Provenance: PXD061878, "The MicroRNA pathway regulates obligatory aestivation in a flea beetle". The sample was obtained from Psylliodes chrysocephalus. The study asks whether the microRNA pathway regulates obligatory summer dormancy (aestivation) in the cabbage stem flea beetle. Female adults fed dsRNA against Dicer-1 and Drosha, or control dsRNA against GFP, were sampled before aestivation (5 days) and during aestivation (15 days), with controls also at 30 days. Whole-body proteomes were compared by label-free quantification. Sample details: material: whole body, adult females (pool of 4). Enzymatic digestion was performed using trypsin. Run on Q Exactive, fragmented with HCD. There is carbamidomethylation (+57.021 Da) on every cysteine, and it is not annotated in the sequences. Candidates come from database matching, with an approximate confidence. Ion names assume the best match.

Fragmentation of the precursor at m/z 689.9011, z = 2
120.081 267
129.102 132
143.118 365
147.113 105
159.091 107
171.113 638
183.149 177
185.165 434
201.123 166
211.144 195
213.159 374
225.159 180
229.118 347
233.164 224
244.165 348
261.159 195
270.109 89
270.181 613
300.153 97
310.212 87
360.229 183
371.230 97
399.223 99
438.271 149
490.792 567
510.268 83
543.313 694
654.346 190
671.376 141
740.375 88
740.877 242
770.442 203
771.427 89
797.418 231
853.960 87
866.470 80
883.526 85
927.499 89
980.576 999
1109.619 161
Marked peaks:
y1: 147.113
y5: 543.313
y6: 671.376
y7: 770.442
y8: 883.526
y9: 980.576
y9^2: 490.792
y10: 1109.619
b2: 171.113
b3: 270.181
b4: 399.223
y1-H2O: 129.102
y6-NH3: 654.346
a2: 143.118
a4: 371.230
int. PL-CO: 183.149
int. IV-CO: 185.165
int. VE-CO: 201.123
int. PL: 211.144
int. IV: 213.159
int. VE: 229.118
int. ALD: 300.153
int. PLV: 310.212
int. PLVQ: 438.271
Suggested sequence: GIVEPLVQPALDK (confidence 99%)
Modified residues: none
Precursor mass error: +0.6 ppm
Matched intensity: 73%
Bonds covered: 8 of 12
Precursor neutral mass: 1377.788 Da